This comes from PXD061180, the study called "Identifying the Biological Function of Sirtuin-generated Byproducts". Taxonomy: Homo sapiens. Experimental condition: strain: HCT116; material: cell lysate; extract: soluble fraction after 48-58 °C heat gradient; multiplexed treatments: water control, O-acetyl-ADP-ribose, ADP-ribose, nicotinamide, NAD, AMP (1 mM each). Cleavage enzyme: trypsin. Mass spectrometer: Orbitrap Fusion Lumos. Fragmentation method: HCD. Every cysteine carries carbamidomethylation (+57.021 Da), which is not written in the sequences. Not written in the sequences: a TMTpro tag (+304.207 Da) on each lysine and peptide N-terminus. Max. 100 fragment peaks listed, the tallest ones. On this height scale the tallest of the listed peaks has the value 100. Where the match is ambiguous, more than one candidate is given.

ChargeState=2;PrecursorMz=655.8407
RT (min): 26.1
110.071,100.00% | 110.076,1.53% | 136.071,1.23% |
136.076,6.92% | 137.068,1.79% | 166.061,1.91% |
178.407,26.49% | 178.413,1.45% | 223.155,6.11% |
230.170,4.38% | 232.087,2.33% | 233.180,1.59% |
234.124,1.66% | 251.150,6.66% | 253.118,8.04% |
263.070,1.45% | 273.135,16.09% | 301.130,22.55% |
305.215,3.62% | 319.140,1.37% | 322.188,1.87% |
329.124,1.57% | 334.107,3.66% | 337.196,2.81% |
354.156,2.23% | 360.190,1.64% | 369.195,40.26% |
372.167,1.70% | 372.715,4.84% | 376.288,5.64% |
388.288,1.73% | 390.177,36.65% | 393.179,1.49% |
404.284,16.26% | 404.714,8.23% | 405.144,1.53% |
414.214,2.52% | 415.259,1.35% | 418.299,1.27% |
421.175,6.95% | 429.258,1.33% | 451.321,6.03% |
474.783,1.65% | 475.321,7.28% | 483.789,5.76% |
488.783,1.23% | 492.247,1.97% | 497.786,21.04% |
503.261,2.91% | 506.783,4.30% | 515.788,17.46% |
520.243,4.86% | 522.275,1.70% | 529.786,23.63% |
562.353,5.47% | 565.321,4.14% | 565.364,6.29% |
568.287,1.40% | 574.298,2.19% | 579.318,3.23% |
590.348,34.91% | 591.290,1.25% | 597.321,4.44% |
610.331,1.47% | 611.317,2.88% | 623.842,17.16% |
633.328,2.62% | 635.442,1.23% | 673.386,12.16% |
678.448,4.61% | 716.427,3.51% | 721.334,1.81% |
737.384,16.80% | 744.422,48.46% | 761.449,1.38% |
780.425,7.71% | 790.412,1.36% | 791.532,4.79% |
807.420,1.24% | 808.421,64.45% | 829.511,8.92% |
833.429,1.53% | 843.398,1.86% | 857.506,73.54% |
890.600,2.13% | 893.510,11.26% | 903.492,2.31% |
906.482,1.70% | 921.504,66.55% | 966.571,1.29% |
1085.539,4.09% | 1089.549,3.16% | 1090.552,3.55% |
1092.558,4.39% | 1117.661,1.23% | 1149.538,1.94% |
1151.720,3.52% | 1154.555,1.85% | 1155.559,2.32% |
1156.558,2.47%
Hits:
* VADM(ox)ALHYA (prob. 99%)
Modifications: oxidation on M4
Intensity explained: 70%
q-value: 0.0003
Observed mass: 1309.667 Da
Termini: one end was not made by the enzyme
Identified fragments: [(253.118, "y2"), (390.177, "y3"), (503.261, "y4"), (574.298, "y5"), (721.334, "y6"), (404.284, "b1"), (475.321, "b2"), (590.348, "b3"), (737.384, "b4"), (808.421, "b5"), (921.504, "b6"), (529.786, "b7(2+)"), (611.317, "b8(2+)"), (372.167, "y3-H2O"), (843.398, "y8-CH4SO"), (673.386, "b4-CH4SO"), (744.422, "b5-CH4SO"), (790.412, "b5-H2O"), (857.506, "b6-CH4SO"), (903.492, "b6-H2O"), (376.288, "a1"), (562.353, "a3"), (780.425, "a5"), (893.510, "a6"), (623.842, "precursor-CH4SO(2+)"), (223.155, "LH-CO internal"), (251.150, "LH internal"), (263.070, "DM(ox) internal"), (273.135, "HY-CO internal"), (301.130, "HY internal"), (322.188, "ALH internal"), (334.107, "ADM(ox) internal"), (405.144, "ADM(ox)A internal"), (414.214, "LHY internal"), (110.071, "Imm-H"), (136.076, "Imm-Y"), (305.215, "whole tag")]